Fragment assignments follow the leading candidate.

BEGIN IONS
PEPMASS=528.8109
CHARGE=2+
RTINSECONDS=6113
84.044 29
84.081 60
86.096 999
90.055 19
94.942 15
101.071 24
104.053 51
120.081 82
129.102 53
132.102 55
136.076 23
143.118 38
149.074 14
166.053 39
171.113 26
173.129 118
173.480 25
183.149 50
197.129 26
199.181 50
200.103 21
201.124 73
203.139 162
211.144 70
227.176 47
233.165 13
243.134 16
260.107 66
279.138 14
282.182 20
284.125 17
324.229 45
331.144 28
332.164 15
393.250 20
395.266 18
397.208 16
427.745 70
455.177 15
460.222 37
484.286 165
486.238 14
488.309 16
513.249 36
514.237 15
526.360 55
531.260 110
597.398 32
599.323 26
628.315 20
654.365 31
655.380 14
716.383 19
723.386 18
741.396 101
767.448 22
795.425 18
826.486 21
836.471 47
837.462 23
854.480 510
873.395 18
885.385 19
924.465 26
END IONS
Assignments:
immonium Q-NH3: 84.04
immonium L/I: 86.10
y1: 90.06
immonium Q: 101.07
immonium M: 104.05
a2: 173.13
int(PL-CO): 183.15
int(LL-CO): 199.18
int(QA): 200.10
b2: 201.12
y2: 203.14
int(PL): 211.14
int(LL): 227.18
int(MQ): 260.11
int(APL): 282.18
int(PLL): 324.23
int(MQA): 331.14
b3: 332.16
int(APLL): 395.27
b4: 460.22
b5-H2O: 513.25
b5-NH3: 514.24
y5: 526.36
b5: 531.26
y6: 597.40
b6: 628.32
b7-H2O: 723.39
b7: 741.40
a8: 826.49
b8-H2O: 836.47
b8-NH3: 837.46
b8: 854.48
Best hit: SLMQAPLLIA, 0.99
Precursor error: +2.2 ppm; Intensity explained: 74%; Bond coverage: 8 of 9; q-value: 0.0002; Species: Homo sapiens; Observed mass: 1055.607 Da; Residues whose order the peaks leave open: S1-L2

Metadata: Sample organism: Homo sapiens. Sample details: run type: fraction series; strain: SK-N-MC expressing HLA-A*02:01; material: cells; health: Ewing sarcoma; treatment: interferon gamma; dose: 100 IU/mL; time: 24 h; extract: HLA class I peptides (bb7.2 immunoprecipitation); fraction: 3. No digest: the peptides were measured without adding a protease. Tandem mass spectra were obtained on Orbitrap Fusion by means of HCD fragmentation.